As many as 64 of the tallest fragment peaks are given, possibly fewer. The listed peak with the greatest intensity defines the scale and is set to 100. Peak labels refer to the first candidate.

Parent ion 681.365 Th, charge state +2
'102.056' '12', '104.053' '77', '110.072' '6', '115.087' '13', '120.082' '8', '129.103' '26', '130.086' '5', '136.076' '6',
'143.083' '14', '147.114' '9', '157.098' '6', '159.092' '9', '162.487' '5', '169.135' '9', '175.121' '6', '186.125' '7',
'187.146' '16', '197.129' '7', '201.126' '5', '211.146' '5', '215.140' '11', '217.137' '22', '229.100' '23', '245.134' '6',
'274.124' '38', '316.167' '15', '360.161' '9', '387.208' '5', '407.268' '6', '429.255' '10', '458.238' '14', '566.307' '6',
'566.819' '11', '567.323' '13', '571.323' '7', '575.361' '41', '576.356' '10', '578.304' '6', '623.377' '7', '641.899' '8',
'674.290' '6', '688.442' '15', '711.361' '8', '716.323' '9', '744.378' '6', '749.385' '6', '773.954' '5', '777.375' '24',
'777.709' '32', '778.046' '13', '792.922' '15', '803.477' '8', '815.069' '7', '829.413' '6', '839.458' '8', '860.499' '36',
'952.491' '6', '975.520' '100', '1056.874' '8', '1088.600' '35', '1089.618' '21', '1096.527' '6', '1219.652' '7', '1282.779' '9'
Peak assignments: imm. M = 104.053, a2 = 115.087, imm. F = 120.082, y1-18 = 129.103, y1-17 = 130.086, b2 = 143.083, y1 = 147.114, internal-LP = 211.146, internal-ML-28 = 217.137, internal-ML = 245.134, b3 = 274.124, internal-PAF = 316.167, internal-MLD = 360.161, b4 = 387.208, y3 = 407.268, internal-LPAF = 429.255, y5 = 575.361, b7 = 674.290, y6 = 688.442, y7 = 803.477, y8 = 860.499, y9 = 975.520, y10 = 1088.600, y11 = 1219.652
Assignment: AAMLDGDLPAFLK, very strong
PTMs: none | Formula: C62H100N14O18S | Calculated monoisotopic mass: 1360.7061 Da | Matched intensity: 56% | Bond coverage: 9 of 12 | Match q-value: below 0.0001 | Source protein: Molybdopterin oxidoreductase (C3Y92_08225, A0A4P6HJE4) | Location: 378-390

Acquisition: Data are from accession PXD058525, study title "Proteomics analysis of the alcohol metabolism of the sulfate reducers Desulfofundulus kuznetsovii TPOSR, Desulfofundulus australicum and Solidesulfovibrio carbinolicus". Recorded for this sample: material: cells; genotype: wild type; treatment: electron donor: ethanol; dose: 20 mM; medium: sulfate basal medium with cobalt and vitamin B12; time: mid-exponential phase. The digesting enzyme was trypsin. Acquisition: HCD on Orbitrap Exploris 480.